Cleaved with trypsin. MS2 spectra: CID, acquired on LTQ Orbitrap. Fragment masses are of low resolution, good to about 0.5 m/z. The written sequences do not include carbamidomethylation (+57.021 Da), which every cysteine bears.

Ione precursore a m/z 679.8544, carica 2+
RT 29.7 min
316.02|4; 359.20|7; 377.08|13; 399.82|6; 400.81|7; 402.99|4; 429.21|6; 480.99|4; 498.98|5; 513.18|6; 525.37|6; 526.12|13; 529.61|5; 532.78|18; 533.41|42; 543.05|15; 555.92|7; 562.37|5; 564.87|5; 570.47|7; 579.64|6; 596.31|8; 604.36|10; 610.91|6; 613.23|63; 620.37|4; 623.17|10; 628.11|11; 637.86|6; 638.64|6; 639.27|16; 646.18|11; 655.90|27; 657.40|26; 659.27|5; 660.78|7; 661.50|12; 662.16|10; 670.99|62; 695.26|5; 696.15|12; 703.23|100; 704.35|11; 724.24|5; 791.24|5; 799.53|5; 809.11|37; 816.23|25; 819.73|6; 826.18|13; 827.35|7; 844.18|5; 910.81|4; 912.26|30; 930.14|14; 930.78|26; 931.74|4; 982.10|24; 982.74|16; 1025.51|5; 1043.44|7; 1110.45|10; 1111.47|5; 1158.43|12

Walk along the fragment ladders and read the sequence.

Neutral precursor mass: 1357.694 Da, from m/z 679.8544 at charge 2+.

y series, read from the C-terminus, starting from water plus a proton (19.018):
y? 377.08: +358.06 = a gap (residues unknown)
y? 533.41: +156.33 = R
y? 646.18: +112.77 = L/I
y? 703.23: +57.05 = G
y? 816.23: +113.00 = L/I
y? 930.14: +113.91 = N
y? 1043.44: +113.30 = L/I
y? 1158.43: +114.99 = D
Final y -> MH+: 200.27 = a gap, perhaps A + E, or L/I + S, or T + V

b ladder, starting at 1.007 for a proton, read from the N-terminus:
b? 316.02: +315.01 = a gap, perhaps E + W
b? 429.21: +113.19 = L/I
b? 543.05: +113.84 = N
b? 826.18: +283.13 = a gap, perhaps P + W
b? 1110.45: +284.27 = a gap, perhaps F + H, or H + M(+15.99), or K/Q + R
Last b ion to MH+ minus water: 230.24 = a gap, perhaps D + D, or E + T, or M + V

Joining the ladders at b 1110.45 and y 377.08: 127.82 = K/Q

These singly charged ions give only part of the sequence: <200.27>DLNLGLR(K/Q)<230.24>. Any L could be I.

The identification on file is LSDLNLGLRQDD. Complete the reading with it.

200.27 Da is LS, whose residues add up to 200.116.
230.24 Da is DD, whose residues add up to 230.054.
Peptide mass: 1357.684 Da (calculated).

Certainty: firm
Annotation: 703.23 -> y(6), 613.23 -> b(11)²⁺, 670.99 -> p-H2O²⁺, 533.41 -> y(4), 816.23 -> y(7), 639.27 -> b(6)-NH3, 543.05 -> b(5), 930.14 -> y(8), 377.08 -> y(3), 526.12 -> b(5)-NH3, 826.18 -> b(8), 1158.43 -> y(10), 696.15 -> b(7)-NH3, 704.35 -> y(6) 13C, 628.11 -> y(5)-H2O or a(6), 646.18 -> y(5), 1110.45 -> b(10), 623.17 -> y(11)²⁺, 1043.44 -> y(9), 827.35 -> b(8) 13C, 429.21 -> b(4), 579.64 -> y(10)²⁺, 1111.47 -> b(10) 13C, 1025.51 -> y(9)-H2O, 695.26 -> b(7)-H2O, 316.02 -> b(3)